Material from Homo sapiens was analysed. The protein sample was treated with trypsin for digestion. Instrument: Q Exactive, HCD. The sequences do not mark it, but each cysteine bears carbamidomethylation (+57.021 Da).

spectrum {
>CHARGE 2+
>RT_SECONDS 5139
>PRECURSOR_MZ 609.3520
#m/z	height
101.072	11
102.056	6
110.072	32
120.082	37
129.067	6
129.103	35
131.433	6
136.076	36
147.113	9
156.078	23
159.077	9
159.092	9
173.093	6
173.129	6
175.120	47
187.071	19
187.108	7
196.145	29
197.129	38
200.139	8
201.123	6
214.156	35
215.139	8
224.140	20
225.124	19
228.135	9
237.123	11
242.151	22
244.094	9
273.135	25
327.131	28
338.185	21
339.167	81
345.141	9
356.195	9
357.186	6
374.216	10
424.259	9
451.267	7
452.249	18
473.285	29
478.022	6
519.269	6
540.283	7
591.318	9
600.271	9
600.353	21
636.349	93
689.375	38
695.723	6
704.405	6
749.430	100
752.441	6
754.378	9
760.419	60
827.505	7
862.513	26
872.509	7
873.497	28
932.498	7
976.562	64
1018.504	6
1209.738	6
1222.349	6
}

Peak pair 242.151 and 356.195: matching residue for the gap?
The residue mass of asparagine (N) is 114.043, which matches the gap of 114.044.

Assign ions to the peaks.
- 101.072: a1+
- 136.076: imm Y
- 175.120: y1+
- 200.139: LN-CO internal
- 214.156: a2+
- 224.140: b2-H2O+
- 225.124: b2-NH3+
- 228.135: LN internal
- 242.151: b2+
- 338.185: b3-H2O+
- 339.167: b3-NH3+
- 356.195: b3+
- 357.186: y3-NH3+
- 374.216: y3+
- 451.267: b4-H2O+
- 452.249: b4-NH3+
- 473.285: y4+
- 600.353: p-H2O++
- 636.349: y5+
- 749.430: y6+
- 862.513: y7+
- 976.562: y8+

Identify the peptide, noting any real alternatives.
QLNLLYVQAR, probability 0.99